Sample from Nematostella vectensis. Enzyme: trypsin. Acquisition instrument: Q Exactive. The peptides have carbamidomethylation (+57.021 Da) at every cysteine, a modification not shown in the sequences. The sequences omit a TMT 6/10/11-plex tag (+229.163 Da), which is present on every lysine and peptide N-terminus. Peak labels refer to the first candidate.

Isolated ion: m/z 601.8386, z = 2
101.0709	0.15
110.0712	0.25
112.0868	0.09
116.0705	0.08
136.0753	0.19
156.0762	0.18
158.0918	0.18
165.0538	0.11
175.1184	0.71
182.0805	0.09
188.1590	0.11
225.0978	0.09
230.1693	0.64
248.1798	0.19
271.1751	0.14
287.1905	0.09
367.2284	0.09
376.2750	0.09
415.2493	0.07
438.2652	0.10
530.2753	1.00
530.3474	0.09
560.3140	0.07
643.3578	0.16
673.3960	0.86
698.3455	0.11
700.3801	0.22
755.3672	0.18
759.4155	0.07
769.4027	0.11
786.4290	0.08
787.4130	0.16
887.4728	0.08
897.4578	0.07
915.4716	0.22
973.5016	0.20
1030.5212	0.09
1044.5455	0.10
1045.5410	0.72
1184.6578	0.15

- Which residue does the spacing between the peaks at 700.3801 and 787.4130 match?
  Taking the difference yields 87.0329, in agreement with serine (S), residue mass 87.0320.

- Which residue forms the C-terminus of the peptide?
  R, that is, arginine.

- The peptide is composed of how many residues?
  Length: 10 residues.

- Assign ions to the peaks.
  175.12 = y1, 560.31 = y5, 673.40 = y6, 287.19 = b1, 415.25 = b3, 530.28 = b4, 643.36 = b5, 700.38 = b6, 787.41 = b7, 915.47 = b8, 158.09 = y1-NH3, 271.18 = y2-NH3, 769.40 = b7-H2O, 897.46 = b8-H2O, 759.42 = a7, 887.47 = a8, 101.07 = Imm-Q, 112.09 = Imm-R-NH3, 230.17 = cleaved tag

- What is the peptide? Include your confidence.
  GGADIGSQLR
Posterior probability: 99%